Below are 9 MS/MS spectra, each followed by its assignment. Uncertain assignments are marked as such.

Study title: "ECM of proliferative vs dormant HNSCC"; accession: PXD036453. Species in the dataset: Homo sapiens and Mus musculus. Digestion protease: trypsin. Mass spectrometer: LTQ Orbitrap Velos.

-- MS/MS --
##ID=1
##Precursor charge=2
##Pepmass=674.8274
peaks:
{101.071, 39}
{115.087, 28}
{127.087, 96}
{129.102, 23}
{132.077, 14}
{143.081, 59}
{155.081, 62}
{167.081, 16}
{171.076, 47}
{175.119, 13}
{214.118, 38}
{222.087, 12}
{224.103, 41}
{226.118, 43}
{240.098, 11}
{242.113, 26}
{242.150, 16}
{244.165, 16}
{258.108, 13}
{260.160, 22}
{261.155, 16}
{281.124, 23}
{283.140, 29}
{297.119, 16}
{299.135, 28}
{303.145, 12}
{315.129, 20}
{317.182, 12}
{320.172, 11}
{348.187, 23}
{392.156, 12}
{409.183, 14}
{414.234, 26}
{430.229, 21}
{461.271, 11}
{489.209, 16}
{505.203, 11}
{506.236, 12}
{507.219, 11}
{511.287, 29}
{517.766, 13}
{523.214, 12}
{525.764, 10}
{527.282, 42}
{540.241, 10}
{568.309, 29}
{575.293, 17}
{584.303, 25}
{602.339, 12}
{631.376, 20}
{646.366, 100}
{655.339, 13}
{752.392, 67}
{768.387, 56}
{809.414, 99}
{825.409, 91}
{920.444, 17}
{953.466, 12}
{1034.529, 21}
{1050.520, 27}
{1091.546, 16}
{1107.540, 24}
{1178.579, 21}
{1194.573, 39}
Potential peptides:
* GPSGPQGPSGPP[+15.9949]GP[+15.9949]K - possible
* GPSGPQGP[+15.9949]SGPPGP[+15.9949]K - unlikely
* GPSGP[+15.9949]QGPSGPPGP[+15.9949]K - unlikely
Assigned peaks (first sequence): 101.07 = imm(Q) | 127.09 = a2 | 129.10 = y1-H2O | 143.08 = internal P[+15.9949]G-CO | 155.08 = b2 | 171.08 = internal P[+15.9949]G | 214.12 = a3 | 224.10 = b3-H2O | 226.12 = internal PQ | 242.11 = b3 | 242.15 = y2-H2O | 260.16 = y2 | 281.12 = b4-H2O | 283.14 = internal GPQ | 299.14 = b4 | 317.18 = y3 | 430.23 = y4 | 506.24 = b6-H2O | 507.22 = b6-NH3 | 525.76 = y11^2+ | 527.28 = y5 | 584.30 = y6 | 768.39 = y8 | 825.41 = y9 | 953.47 = y10 | 1050.52 = y11 | 1107.54 = y12 | 1194.57 = y13

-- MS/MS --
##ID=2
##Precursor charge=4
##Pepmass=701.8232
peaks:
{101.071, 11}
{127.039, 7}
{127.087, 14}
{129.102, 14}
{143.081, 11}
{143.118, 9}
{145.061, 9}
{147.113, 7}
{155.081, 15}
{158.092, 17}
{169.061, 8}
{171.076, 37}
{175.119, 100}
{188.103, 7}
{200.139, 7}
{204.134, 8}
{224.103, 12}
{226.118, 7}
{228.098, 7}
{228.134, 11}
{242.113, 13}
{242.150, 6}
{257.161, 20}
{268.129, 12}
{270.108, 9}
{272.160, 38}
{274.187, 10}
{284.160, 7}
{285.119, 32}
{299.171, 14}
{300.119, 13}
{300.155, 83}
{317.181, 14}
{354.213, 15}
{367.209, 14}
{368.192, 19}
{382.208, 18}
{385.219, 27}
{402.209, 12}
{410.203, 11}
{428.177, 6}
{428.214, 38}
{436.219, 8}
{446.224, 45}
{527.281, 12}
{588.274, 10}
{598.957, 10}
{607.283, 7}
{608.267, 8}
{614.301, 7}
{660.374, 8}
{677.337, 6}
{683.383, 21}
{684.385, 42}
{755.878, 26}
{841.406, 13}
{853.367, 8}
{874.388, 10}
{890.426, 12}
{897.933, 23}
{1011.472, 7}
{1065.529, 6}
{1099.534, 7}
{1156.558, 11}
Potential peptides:
* DGPP[+15.9949]GPAGNSGSP[+15.9949]GNP[+15.9949]GIAGPKGDAGQP[+15.9949]GEK - unlikely
Assigned peaks: 101.07 = imm(Q) | 129.10 = y1-H2O | 145.06 = a2 | 147.11 = y1 | 226.12 = internal GPA | 242.11 = a3 | 242.15 = internal GIA | 268.13 = internal GPP[+15.9949] | 270.11 = b3 | 284.16 = internal P[+15.9949]GI | 285.12 = internal P[+15.9949]GN | 299.17 = internal GIAG | 300.12 = internal P[+15.9949]GE | 354.21 = internal AGPK | 428.18 = internal QP[+15.9949]GE | 428.21 = y4-H2O | 436.22 = internal PP[+15.9949]GPA | 446.22 = y4 | 598.96 = y19^3+ | 608.27 = b7 | 614.30 = y13^2+ | 755.88 = y16^2+ | 841.41 = y18^2+ | 874.39 = y9 | 897.93 = y19^2+ | 1099.53 = y11 | 1156.56 = y12

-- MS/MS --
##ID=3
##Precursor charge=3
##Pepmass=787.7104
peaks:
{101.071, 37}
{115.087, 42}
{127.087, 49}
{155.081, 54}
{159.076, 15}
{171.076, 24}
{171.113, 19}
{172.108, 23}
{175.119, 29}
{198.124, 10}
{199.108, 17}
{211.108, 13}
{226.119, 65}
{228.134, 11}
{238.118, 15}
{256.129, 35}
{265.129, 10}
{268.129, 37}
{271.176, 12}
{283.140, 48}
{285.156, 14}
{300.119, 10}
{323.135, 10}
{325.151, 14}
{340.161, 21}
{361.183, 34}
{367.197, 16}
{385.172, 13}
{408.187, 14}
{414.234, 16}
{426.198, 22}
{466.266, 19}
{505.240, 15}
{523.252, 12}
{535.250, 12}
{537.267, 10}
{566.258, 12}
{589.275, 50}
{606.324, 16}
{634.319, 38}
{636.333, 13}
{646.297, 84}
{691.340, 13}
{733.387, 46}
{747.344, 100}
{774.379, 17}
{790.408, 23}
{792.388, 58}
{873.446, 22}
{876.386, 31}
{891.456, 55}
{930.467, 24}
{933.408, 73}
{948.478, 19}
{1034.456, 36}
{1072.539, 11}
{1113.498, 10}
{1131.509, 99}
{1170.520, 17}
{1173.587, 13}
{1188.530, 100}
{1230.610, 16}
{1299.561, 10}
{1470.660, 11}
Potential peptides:
* TGPP[+15.9949]GPP[+15.9949]GVVGPQGPTGETGPMGER - likely
Assigned peaks: 101.07 = imm(Q) | 127.09 = internal GP-CO | 155.08 = internal GP | 159.08 = b2 | 171.08 = internal P[+15.9949]G | 171.11 = internal PT-CO | 175.12 = y1 | 198.12 = internal PQ-CO | 199.11 = internal PT | 211.11 = internal PP[+15.9949] | 226.12 = internal PQ | 228.13 = a3 | 238.12 = b3-H2O | 256.13 = b3 | 268.13 = internal GPP[+15.9949] | 283.14 = internal GPQ | 325.15 = internal GPP[+15.9949]G | 340.16 = internal GPQG | 361.18 = y3 | 367.20 = internal PP[+15.9949]GV | 385.17 = internal PTGE | 408.19 = b5-H2O | 426.20 = b5 | 466.27 = internal PP[+15.9949]GVV | 505.24 = b6-H2O | 523.25 = b6 | 535.25 = internal PP[+15.9949]GPP[+15.9949]G | 537.27 = internal P[+15.9949]GPP[+15.9949]GV | 566.26 = y11^2+ | 589.28 = y5 | 646.30 = y6 | 747.34 = y7 | 774.38 = b9-H2O | 792.39 = b9 | 873.45 = b10-H2O | 876.39 = y8 | 891.46 = b10 | 930.47 = b11-H2O | 933.41 = y9 | 948.48 = b11 | 1034.46 = y10 | 1113.50 = y11-H2O | 1131.51 = y11 | 1170.52 = y12-H2O | 1173.59 = b13 | 1188.53 = y12 | 1230.61 = b14 | 1299.56 = y13-NH3 | 1470.66 = y15

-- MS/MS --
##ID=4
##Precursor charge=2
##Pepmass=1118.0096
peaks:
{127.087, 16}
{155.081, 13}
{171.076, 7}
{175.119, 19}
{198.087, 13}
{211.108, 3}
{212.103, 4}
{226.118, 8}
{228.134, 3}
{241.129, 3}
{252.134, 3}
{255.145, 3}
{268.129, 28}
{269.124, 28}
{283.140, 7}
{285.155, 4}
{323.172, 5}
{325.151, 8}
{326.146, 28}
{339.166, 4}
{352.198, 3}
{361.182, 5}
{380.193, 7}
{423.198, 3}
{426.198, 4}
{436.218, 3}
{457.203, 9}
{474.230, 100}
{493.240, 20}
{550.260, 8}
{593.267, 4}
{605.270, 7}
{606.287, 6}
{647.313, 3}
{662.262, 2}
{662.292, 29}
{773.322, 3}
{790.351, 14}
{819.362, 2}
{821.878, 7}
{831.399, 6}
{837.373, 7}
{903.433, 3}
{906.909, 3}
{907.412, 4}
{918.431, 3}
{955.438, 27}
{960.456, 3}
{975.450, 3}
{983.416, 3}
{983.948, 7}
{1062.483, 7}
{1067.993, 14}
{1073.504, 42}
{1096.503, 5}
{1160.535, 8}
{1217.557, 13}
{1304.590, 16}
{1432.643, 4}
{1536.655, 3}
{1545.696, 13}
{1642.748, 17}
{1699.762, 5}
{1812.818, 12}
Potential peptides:
* GAAGPDGPP[+15.9949]GAQGP[+15.9949]P[+15.9949]GLQGMP[+15.9949]GER - unlikely
* GAAGP[+15.9949]DGPP[+15.9949]GAQGPP[+15.9949]GLQGMP[+15.9949]GER - unlikely
* GAAGPDGP[+15.9949]P[+15.9949]GAQGPP[+15.9949]GLQGMP[+15.9949]GER - unlikely
Assigned peaks (first sequence): 175.12 = y1 | 226.12 = internal AGP | 268.13 = internal GPP[+15.9949] | 325.15 = internal GPP[+15.9949]G | 339.17 = internal PP[+15.9949]GA | 361.18 = y3 | 457.20 = y4-NH3 | 474.23 = y4 | 605.27 = y5 | 662.29 = y6 | 773.32 = y7-NH3 | 790.35 = y7 | 903.43 = y8 | 960.46 = y9 | 1073.50 = y10

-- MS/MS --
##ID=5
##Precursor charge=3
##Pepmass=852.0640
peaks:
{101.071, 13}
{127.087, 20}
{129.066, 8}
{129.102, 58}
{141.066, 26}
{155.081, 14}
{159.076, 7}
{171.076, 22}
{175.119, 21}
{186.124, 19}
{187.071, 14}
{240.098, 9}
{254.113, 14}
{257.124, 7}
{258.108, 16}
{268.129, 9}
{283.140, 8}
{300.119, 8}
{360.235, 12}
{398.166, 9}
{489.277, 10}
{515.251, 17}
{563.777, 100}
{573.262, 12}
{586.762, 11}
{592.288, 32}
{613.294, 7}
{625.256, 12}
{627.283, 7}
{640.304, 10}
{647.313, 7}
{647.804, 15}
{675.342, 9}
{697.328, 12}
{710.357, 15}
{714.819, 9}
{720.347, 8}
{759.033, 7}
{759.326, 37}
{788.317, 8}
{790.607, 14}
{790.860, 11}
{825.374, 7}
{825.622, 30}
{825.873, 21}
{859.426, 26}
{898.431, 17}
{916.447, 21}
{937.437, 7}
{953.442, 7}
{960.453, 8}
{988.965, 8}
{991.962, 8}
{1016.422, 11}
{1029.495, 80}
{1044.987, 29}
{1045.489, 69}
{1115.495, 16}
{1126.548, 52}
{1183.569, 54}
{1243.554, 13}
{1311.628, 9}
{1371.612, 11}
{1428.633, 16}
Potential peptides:
* GESGNKGEP[+15.9949]GSVGAQGPP[+15.9949]GPSGEEGKR - likely
Assigned peaks: 101.07 = imm(Q) | 127.09 = internal GP-CO | 129.07 = internal GA | 155.08 = internal GP | 159.08 = a2 | 171.08 = internal P[+15.9949]G | 175.12 = y1 | 186.12 = internal KG | 187.07 = b2 | 240.10 = internal P[+15.9949]GS-H2O | 257.12 = internal GAQ | 258.11 = internal P[+15.9949]GS | 268.13 = internal GPP[+15.9949] | 283.14 = internal QGP | 300.12 = internal GEP[+15.9949] | 360.24 = y3 | 489.28 = y4 | 515.25 = y10^2+ | 563.78 = y11^2+ | 573.26 = b6 | 586.76 = b13^2+ | 592.29 = y12^2+ | 647.31 = y13-H2O^2+ | 647.80 = y13-NH3^2+ | 675.34 = y6 | 714.82 = b16^2+ | 720.35 = y15^2+ | 759.33 = b8 | 859.43 = y8 | 898.43 = y19^2+ | 916.45 = y9 | 1016.42 = b11 | 1029.50 = y10 | 1115.50 = b12 | 1126.55 = y11 | 1183.57 = y12 | 1243.55 = b14 | 1311.63 = y13 | 1371.61 = b15 | 1428.63 = b16

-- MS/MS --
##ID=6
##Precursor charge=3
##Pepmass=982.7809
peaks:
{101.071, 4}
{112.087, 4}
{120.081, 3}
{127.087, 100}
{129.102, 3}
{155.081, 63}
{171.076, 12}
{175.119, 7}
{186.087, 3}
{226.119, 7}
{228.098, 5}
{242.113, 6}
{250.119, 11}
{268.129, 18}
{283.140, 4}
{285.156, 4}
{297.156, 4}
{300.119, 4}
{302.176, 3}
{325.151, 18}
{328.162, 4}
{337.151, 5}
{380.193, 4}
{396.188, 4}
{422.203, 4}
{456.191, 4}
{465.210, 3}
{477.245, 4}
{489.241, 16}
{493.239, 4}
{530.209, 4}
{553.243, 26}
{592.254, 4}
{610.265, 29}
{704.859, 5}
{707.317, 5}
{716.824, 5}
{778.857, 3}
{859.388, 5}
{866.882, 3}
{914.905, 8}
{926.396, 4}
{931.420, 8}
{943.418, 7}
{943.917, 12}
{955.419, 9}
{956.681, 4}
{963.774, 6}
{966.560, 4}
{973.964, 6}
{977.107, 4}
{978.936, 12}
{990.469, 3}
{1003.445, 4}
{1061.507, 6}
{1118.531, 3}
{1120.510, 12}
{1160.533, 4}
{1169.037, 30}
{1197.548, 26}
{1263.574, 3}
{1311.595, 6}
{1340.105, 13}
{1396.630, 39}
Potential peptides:
* GPP[+15.9949]GPMGPP[+15.9949]GLAGPP[+15.9949]GESGREGSP[+15.9949]GAEGSP[+15.9949]GR - unlikely
Assigned peaks: 112.09 = imm(R-NH3) | 127.09 = a2 | 155.08 = b2 | 171.08 = internal P[+15.9949]G | 175.12 = y1 | 226.12 = internal AGP | 242.11 = internal P[+15.9949]GA | 250.12 = b3-H2O | 268.13 = b3 | 297.16 = a4 | 300.12 = internal P[+15.9949]GE | 325.15 = b4 | 328.16 = y3-NH3 | 422.20 = b5 | 456.19 = internal P[+15.9949]GPMG | 489.24 = y5 | 553.24 = b6 | 592.25 = b7-H2O | 610.27 = b7 | 707.32 = b8 | 716.82 = y15^2+ | 859.39 = y9 | 914.91 = y19^2+ | 931.42 = y30^3+ | 943.42 = y20^2+ | 943.92 = y20^2+ isotope | 963.77 = y31^3+ | 977.11 = p-NH3^3+ | 978.94 = y21^2+ | 990.47 = b11 | 1003.45 = y11 | 1061.51 = b12 | 1118.53 = b13 | 1120.51 = y24^2+ | 1160.53 = y25-NH3^2+ | 1169.04 = y25^2+ | 1197.55 = y26^2+ | 1311.60 = y28^2+ | 1340.11 = y29^2+ | 1396.63 = y30^2+

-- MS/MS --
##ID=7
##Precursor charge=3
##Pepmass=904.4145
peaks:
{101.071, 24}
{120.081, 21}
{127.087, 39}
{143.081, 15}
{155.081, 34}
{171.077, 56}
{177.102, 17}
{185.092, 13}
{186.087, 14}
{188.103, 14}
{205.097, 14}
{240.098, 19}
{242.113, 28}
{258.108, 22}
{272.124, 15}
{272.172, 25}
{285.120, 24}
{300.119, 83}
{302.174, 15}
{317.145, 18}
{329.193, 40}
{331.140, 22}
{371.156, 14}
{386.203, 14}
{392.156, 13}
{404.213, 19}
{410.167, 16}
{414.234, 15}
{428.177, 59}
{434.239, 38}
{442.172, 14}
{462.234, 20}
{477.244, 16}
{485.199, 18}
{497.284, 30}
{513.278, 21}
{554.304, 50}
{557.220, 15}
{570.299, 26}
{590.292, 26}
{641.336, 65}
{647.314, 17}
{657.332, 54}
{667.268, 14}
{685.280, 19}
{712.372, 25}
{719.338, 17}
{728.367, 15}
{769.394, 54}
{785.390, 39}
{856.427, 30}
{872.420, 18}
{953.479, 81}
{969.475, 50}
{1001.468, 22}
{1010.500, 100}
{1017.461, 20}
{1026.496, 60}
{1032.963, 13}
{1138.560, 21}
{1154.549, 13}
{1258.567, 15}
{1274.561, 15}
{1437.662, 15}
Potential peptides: no reliable match

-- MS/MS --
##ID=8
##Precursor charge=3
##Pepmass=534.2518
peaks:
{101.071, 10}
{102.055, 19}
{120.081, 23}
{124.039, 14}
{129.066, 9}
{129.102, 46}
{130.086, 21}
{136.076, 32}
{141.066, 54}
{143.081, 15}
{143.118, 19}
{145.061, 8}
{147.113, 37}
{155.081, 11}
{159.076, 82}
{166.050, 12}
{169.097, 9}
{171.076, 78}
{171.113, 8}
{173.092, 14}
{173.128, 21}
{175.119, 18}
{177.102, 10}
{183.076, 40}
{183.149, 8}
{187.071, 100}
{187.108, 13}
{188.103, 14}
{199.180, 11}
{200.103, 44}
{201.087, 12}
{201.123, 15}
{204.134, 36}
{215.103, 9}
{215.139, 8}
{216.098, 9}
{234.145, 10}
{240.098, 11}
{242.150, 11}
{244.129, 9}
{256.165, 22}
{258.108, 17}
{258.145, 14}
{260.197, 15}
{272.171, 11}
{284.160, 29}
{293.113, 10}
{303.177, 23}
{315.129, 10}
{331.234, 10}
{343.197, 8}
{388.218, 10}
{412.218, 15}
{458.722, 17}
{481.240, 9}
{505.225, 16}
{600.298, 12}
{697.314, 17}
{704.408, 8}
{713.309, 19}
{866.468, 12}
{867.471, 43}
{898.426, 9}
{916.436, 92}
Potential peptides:
* GEAGSP[+15.9949]GIP[+15.9949]GP[+15.9949]KGEDGK - likely
Assigned peaks: 102.06 = imm(E) | 129.10 = y1-H2O | 130.09 = y1-NH3 | 147.11 = y1 | 159.08 = a2 | 187.07 = b2 | 187.11 = y2-NH3 | 204.13 = y2 | 216.10 = internal AGS | 240.10 = b3-H2O | 258.11 = b3 | 284.16 = internal P[+15.9949]GI | 315.13 = b4 | 412.22 = internal P[+15.9949]GP[+15.9949]K | 458.72 = y9^2+ | 505.23 = y5 | 600.30 = y12^2+ | 898.43 = y9-H2O | 916.44 = y9

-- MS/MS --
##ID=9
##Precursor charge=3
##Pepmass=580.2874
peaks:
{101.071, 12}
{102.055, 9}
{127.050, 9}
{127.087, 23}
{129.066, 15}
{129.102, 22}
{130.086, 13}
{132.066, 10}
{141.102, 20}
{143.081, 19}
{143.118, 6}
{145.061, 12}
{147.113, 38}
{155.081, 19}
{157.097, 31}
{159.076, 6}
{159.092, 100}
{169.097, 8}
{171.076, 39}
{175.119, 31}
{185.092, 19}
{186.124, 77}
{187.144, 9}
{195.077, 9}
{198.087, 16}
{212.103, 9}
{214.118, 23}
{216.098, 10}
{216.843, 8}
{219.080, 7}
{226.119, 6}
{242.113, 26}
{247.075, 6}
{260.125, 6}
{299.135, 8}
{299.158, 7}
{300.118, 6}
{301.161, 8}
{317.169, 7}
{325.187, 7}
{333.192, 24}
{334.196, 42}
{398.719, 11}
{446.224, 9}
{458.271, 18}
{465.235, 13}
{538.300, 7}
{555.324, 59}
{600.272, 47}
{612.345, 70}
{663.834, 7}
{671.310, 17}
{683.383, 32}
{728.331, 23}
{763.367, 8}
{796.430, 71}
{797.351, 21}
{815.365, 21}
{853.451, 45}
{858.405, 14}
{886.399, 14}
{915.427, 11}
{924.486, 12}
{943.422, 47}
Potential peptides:
* RGSP[+15.9949]GEAGSAGP[+15.9949]AGPP[+15.9949]GLR - likely
Assigned peaks: 101.07 = internal AG-CO | 102.06 = imm(E) | 127.05 = internal GS-H2O | 127.09 = internal GP-CO | 129.07 = internal AG | 143.08 = internal P[+15.9949]G-CO | 145.06 = internal GS | 155.08 = internal GP | 157.10 = internal P[+15.9949]A-CO | 159.08 = internal SA | 171.08 = internal P[+15.9949]G | 175.12 = y1 | 185.09 = internal P[+15.9949]A | 198.09 = internal AGS-H2O | 216.10 = internal AGS | 226.12 = internal AGP | 242.11 = internal AGP[+15.9949] | 299.14 = internal GP[+15.9949]AG | 300.12 = internal P[+15.9949]GE | 301.16 = b3 | 398.72 = y8^2+ | 458.27 = y4 | 538.30 = y5-NH3 | 555.32 = y5 | 600.27 = b6 | 612.35 = y6 | 671.31 = b7 | 683.38 = y7 | 728.33 = b8 | 763.37 = y17^2+ | 796.43 = y8 | 797.35 = b9-H2O | 815.37 = b9 | 853.45 = y9 | 858.41 = a10 | 886.40 = b10 | 915.43 = a11 | 924.49 = y10 | 943.42 = b11